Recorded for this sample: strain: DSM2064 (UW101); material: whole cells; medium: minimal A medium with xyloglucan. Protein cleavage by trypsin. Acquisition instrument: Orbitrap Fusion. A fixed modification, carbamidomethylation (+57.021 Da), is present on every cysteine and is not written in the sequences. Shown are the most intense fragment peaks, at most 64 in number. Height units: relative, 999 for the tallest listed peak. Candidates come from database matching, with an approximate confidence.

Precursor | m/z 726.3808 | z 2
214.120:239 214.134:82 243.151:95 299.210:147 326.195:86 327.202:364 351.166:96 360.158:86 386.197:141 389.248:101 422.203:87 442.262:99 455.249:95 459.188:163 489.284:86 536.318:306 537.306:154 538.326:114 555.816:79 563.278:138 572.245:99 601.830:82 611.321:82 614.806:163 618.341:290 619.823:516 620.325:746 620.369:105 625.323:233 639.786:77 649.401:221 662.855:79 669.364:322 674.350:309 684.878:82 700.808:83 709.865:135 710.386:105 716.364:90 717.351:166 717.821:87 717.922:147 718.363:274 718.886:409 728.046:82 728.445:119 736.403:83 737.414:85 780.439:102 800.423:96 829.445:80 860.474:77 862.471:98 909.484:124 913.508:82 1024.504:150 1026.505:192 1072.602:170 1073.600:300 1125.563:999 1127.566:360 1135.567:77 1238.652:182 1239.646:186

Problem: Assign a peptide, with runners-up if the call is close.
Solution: NVITDEMLFNKK (99%)

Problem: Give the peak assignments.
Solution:
  389.248 y3
  536.318 y4
  649.401 y5
  780.439 y6
  909.484 y7
  455.249 y7 2+
  1024.504 y8
  1125.563 y9
  563.278 y9 2+
  1238.652 y10
  619.823 y10 2+
  669.364 y11 2+
  214.120 b2
  327.202 b3
  611.321 y10-NH3 2+
  299.210 a3
  620.325 y10 2+ isotope
  1239.646 y10 isotope

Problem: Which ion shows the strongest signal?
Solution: It is y9 at m/z 1125.563: the last 9 residues (TDEMLFNKK), charge 1+.

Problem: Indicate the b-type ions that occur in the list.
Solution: b2 and b3.

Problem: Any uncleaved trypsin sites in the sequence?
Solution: Missed sites: 1, after K11.

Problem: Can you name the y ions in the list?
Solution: y3, y4, y5, y6, y7, y8, y9, y10 and y11.